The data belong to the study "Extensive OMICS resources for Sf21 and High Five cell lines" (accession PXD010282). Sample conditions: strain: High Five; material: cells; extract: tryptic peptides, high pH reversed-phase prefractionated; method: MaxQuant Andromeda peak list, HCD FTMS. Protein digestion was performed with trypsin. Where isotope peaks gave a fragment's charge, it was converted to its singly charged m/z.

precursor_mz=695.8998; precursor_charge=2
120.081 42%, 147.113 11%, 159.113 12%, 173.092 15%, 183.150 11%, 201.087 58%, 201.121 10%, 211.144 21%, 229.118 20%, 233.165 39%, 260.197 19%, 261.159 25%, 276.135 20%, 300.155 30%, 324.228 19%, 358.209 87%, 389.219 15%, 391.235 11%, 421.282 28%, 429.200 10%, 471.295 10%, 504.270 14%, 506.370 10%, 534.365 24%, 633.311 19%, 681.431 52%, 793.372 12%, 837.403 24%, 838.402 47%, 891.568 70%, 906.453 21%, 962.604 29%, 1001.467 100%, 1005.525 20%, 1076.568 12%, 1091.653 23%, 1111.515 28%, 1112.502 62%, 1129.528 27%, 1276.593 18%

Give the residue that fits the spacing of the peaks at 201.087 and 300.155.
The interval measures 99.068 and matches valine (V), residue mass 99.068.

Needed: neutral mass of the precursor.
1389.785 Da, i.e. (m/z − 1.00728) × 2.

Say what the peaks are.
147.113 = y1 +K, 261.159 = y2 +N, 358.209 = y3 +P, 471.295 = y4 +I, 681.431 = y6 +PL, 891.568 = y8 +PL, 962.604 = y9 +A, 1091.653 = y10 +E, 201.087 = b2 +AE, 300.155 = b3 +V, 429.200 = b4 +E, 173.092 = a2, 324.228 = int. LPL, 421.282 = int. PLPL, 534.365 = int. PLPLI

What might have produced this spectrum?
AEVEAPLPLIPNK (very strong)

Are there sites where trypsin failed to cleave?
Zero missed sites.

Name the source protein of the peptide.
Uncharacterized protein LOC113504566 (LOC113504566, A0A7E5WRE3, Trichoplusia ni), residues 1522 to 1534.

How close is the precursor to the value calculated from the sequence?
With a calculated m/z of 695.9007, the error comes to -1.2 ppm.